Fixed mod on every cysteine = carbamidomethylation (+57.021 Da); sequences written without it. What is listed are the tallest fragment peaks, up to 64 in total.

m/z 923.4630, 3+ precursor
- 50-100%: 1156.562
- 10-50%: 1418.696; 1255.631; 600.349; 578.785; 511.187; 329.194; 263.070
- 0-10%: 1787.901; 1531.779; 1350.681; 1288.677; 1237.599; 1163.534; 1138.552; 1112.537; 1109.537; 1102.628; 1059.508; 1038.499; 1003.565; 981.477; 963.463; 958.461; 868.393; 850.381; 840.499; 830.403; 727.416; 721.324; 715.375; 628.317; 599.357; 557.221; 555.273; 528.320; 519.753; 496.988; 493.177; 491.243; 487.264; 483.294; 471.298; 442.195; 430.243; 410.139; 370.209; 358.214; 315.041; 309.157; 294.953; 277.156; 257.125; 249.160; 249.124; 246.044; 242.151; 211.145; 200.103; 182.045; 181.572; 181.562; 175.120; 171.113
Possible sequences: {"DM[Oxidation]FTPLFLGAQLYVPTQDDIGTPGR": "99%"}
Modified residues: oxidation on M2; Elemental formula: C125H190N30O39S; Calculated mass: 2767.3527 Da; Precursor error: +5.2 ppm; Intensity explained: 80%; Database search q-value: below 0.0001; Observed mass: 2767.367 Da; Residues whose order the peaks leave open: D1-M2, P5-L6, P23-G24
Fragment assignments: 1156.562 = y11 | 1418.696 = y13 | 1255.631 = y12 | 578.785 = y11++ | 329.194 = y3 | 263.070 = b2 | 600.349 = y6 | 511.187 = b4 | 715.375 = y7 | 868.393 = b7 | 487.264 = y5 | 1059.508 = y10 | 830.403 = y8 | 981.477 = b8 | 1138.552 = y11-H2O | 410.139 = b3 | 1237.599 = b11 | 370.209 = int. LGAQ | 958.461 = y9 | 257.125 = int. GAQ | 1531.779 = y14 | 557.221 = int. PTQDD | 358.214 = int. PLF | 721.324 = b6 | 1109.537 = b10 | 1350.681 = b12 | 493.177 = b4-H2O | 430.243 = y4 | 599.357 = int. PLFLGA | 249.124 = int. FT | 850.381 = b7-H2O | 442.195 = int. PTQD | 471.298 = int. PLFL | 1038.499 = b9 | 528.320 = int. PLFLG | 242.151 = int. QL | 211.145 = int. PL | 171.113 = int. LG | 1787.901 = y17 | 200.103 = int. AQ | 628.317 = y12++ | 277.156 = int. LY | 175.120 = y1 | 963.463 = b8-H2O | 249.160 = int. LY-CO

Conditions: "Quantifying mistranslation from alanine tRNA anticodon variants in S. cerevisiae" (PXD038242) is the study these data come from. The sample comes from Saccharomyces cerevisiae. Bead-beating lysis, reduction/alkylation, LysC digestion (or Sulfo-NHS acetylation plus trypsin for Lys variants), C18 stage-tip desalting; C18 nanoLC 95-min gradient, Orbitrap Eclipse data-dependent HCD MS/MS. Conditions of this sample: material: cells; medium: medium lacking leucine and uracil. Proteins were digested with trypsin. These are HCD spectra acquired on Orbitrap Eclipse.